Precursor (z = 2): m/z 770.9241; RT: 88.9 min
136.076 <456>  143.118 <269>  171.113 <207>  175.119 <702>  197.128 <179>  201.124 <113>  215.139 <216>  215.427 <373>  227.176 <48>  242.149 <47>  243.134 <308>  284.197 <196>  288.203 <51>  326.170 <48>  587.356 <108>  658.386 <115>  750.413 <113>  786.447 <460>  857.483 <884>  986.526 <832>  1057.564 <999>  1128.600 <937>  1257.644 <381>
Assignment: GLLEAAEAQAAELVR
How sure: secure, 99%
Modified residues: none
Calculated mass: 1539.8257 Da
Precursor error: +5.2 ppm
Intensity explained: 83%
Peak labels:
136.076 <456>[unknown]  143.118 <269>[a2+]  171.113 <207>[b2+]  175.119 <702>[y1+]  197.128 <179>[unknown]  201.124 <113>[unknown]  215.139 <216>[int. LE-CO]  215.427 <373>[unknown]  227.176 <48>[int. LL]  242.149 <47>[unknown]  243.134 <308>[int. LE]  284.197 <196>[b3+]  288.203 <51>[unknown]  326.170 <48>[unknown]  587.356 <108>[y5+]  658.386 <115>[y6+]  750.413 <113>[unknown]  786.447 <460>[y7+]  857.483 <884>[y8+]  986.526 <832>[y9+]  1057.564 <999>[y10+]  1128.600 <937>[y11+]  1257.644 <381>[y12+]

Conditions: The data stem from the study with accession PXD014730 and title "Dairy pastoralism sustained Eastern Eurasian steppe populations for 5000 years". Experimental condition: organism: Homo sapiens (ancient); material: dental calculus; extract: demineralized, SP3 protein extraction. Protease used: trypsin. MS instrument: Q Exactive.